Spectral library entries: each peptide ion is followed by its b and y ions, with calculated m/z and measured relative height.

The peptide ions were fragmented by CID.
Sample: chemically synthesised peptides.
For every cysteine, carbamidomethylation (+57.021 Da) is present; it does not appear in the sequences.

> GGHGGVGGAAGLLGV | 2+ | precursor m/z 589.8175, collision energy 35
Mz=502.77, h=100, id=b13++
Mz=891.44, h=68, id=b12
Mz=531.28, h=50, id=b14++
Mz=446.23, h=34, id=b12++
Mz=522.24, h=27, id=b7
Mz=721.34, h=18, id=b10
Mz=288.19, h=16, id=y3
Mz=1004.53, h=16, id=b13
Mz=465.22, h=11, id=b6
Mz=650.30, h=11, id=b9
Mz=778.36, h=10, id=b11
Mz=529.33, h=9, id=y6
Mz=458.30, h=8, id=y5
Mz=714.41, h=6, id=y9
Mz=389.68, h=3, id=b11++
Mz=401.28, h=3, id=y4
Mz=532.80, h=3, id=y13++
Mz=175.11, h=2, id=y2
Mz=561.31, h=2, id=y14++
Mz=579.26, h=2, id=b8
Mz=657.39, h=2, id=y8
Mz=1061.55, h=2, id=b14
Mz=927.53, h=1, id=y12

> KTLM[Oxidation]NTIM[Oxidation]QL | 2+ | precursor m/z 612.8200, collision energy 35
Mz=547.27, h=100, id=b9++
Mz=818.44, h=81, id=b7
Mz=604.31, h=63, id=b5
Mz=965.48, h=59, id=b8
Mz=407.20, h=48, id=y3
Mz=483.24, h=22, id=b8++
Mz=490.27, h=22, id=b4
Mz=260.16, h=19, id=y2
Mz=353.18, h=19, id=b6++
Mz=520.28, h=11, id=y4
Mz=735.37, h=11, id=y6
Mz=343.23, h=7, id=b3
Mz=705.36, h=7, id=b6
Mz=882.41, h=7, id=y7
Mz=409.73, h=4, id=b7++
Mz=1093.54, h=4, id=b9

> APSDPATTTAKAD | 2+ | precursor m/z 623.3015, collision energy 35
Mz=875.45, h=100, id=y9
Mz=556.78, h=53, id=b12++
Mz=371.16, h=51, id=b4
Mz=587.78, h=46, id=y12++
Mz=606.31, h=24, id=y6
Mz=913.43, h=21, id=b10
Mz=521.26, h=20, id=b11++
Mz=1077.51, h=19, id=y11
Mz=438.23, h=15, id=y9++
Mz=539.25, h=15, id=b6
Mz=707.36, h=15, id=y7
Mz=505.26, h=13, id=y5
Mz=1041.52, h=12, id=b11
Mz=990.47, h=11, id=y10
Mz=778.39, h=10, id=y8
Mz=333.18, h=9, id=y3
Mz=640.29, h=9, id=b7
Mz=842.39, h=9, id=b9
Mz=741.34, h=8, id=b8
Mz=404.21, h=6, id=y4
Mz=468.21, h=5, id=b5
Mz=256.13, h=4, id=b3
Mz=495.74, h=3, id=y10++
Mz=205.08, h=2, id=y2
Mz=354.18, h=2, id=y7++

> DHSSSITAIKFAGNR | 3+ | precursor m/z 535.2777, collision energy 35
Mz=676.37, h=100, id=y13++
Mz=564.29, h=61, id=y5
Mz=514.19, h=57, id=b5
Mz=632.85, h=37, id=y12++
Mz=658.34, h=24, id=b13++
Mz=253.09, h=23, id=b2
Mz=520.77, h=22, id=b10++
Mz=692.38, h=22, id=y6
Mz=417.22, h=16, id=y4
Mz=346.18, h=15, id=y3
Mz=489.28, h=13, id=y9++
Mz=456.72, h=12, id=b9++
Mz=594.31, h=11, id=b11++
Mz=175.12, h=10, id=y1
Mz=627.27, h=10, id=b6
Mz=589.34, h=9, id=y11++
Mz=912.44, h=9, id=b9
Mz=715.36, h=8, id=b14++
Mz=799.36, h=8, id=b8
Mz=403.24, h=7, id=y7++
Mz=629.82, h=7, id=b12++
Mz=400.18, h=6, id=b8++
Mz=427.16, h=6, id=b4
Mz=438.76, h=5, id=y8++
Mz=728.32, h=5, id=b7
Mz=805.47, h=5, id=y7
Mz=876.51, h=5, id=y8
Mz=289.16, h=4, id=y2
Mz=314.14, h=4, id=b6++
Mz=340.13, h=4, id=b3
Mz=364.66, h=4, id=b7++
Mz=545.82, h=4, id=y10++
Mz=744.90, h=4, id=y14++
Mz=173.60, h=2, id=y3++
Mz=209.11, h=2, id=y4++
Mz=257.60, h=2, id=b5++
Mz=282.65, h=2, id=y5++
Mz=977.55, h=2, id=y9

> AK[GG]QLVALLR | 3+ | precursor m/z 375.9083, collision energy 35
Mz=472.32, h=100, id=y4
Mz=327.70, h=87, id=b5++
Mz=314.18, h=62, id=b2
Mz=363.22, h=22, id=b6++
Mz=401.29, h=22, id=y3
Mz=555.32, h=20, id=b4
Mz=288.20, h=18, id=y2
Mz=236.67, h=17, id=y4++
Mz=286.20, h=14, id=y5++
Mz=419.76, h=11, id=b7++
Mz=571.39, h=11, id=y5
Mz=654.39, h=8, id=b5
Mz=278.17, h=5, id=b4++
Mz=201.15, h=3, id=y3++
Mz=725.43, h=3, id=b6
Mz=175.12, h=2, id=y1
Mz=442.24, h=2, id=b3
Mz=476.30, h=2, id=b8++
Mz=406.77, h=1, id=y7++

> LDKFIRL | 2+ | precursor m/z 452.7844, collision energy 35
Mz=338.73, h=100, id=y5++
Mz=548.36, h=72, id=y4
Mz=396.24, h=70, id=y6++
Mz=387.24, h=53, id=b6++
Mz=401.29, h=33, id=y3
Mz=676.45, h=21, id=y5
Mz=288.20, h=13, id=y2
Mz=504.28, h=13, id=b4
Mz=791.48, h=9, id=y6
Mz=229.12, h=7, id=b2
Mz=357.21, h=7, id=b3
Mz=773.47, h=7, id=b6
Mz=274.68, h=3, id=y4++
Mz=617.37, h=3, id=b5
Mz=132.10, h=2, id=y1
Mz=309.19, h=2, id=b5++